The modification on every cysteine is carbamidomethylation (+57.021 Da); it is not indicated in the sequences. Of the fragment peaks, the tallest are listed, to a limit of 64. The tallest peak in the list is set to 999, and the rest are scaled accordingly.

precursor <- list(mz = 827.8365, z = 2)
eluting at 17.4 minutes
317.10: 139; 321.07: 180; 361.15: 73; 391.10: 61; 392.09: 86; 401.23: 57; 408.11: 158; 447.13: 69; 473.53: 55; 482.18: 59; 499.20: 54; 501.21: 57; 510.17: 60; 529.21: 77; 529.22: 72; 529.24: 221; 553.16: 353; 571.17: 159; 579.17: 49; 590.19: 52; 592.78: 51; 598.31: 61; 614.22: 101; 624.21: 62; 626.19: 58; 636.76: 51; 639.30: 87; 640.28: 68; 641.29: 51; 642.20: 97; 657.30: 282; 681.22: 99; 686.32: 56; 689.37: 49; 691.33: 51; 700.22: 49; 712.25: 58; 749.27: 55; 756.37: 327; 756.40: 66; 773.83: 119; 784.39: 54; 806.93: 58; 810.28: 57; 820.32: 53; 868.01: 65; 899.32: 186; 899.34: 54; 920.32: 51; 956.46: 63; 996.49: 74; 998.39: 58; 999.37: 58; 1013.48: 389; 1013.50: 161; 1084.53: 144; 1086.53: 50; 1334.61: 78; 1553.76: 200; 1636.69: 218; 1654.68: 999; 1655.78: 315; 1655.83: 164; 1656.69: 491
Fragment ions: y5 at 529.24, y6 +Q at 657.30, y7 +V at 756.37, y9 +EA at 956.46, y10 +G at 1013.48, y11 +A at 1084.53, y13 +SY at 1334.61, b2 +CC at 321.07, b3 +S at 408.11, b4 +Y at 571.17, b5 +A at 642.20, b8 +GEA at 899.32, b9 +V at 998.39, y6-H2O at 639.30, y6-NH3 at 640.28, b4-H2O at 553.16, b6-H2O at 681.22, b7-H2O at 810.28, a5 at 614.22, precursor at 1654.68
Interpretation: CCSYAGEAVQTQSGH
How sure: almost certain, 99%
Chemical formula: C65H99N21O26S2 | Cleavages seen: 8 of 14 | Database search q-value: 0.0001 | Protein match: Glycine-rich protein 3 short isoform (GRP3S, Q9ZSJ6) | Protein's organism: Arabidopsis thaliana | Order not fixed by the main ion series: E7-A8, T11-H15

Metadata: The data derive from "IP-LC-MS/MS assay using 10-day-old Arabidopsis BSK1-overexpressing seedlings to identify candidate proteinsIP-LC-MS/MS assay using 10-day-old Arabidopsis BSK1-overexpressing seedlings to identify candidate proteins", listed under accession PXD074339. The sample under study is from Arabidopsis thaliana. Sample details: material: seedlings; time: 10 days; extract: anti-GFP immunoprecipitation. Proteins were cut into peptides with trypsin. Spectra from timsTOF Pro, fragmentation method CID.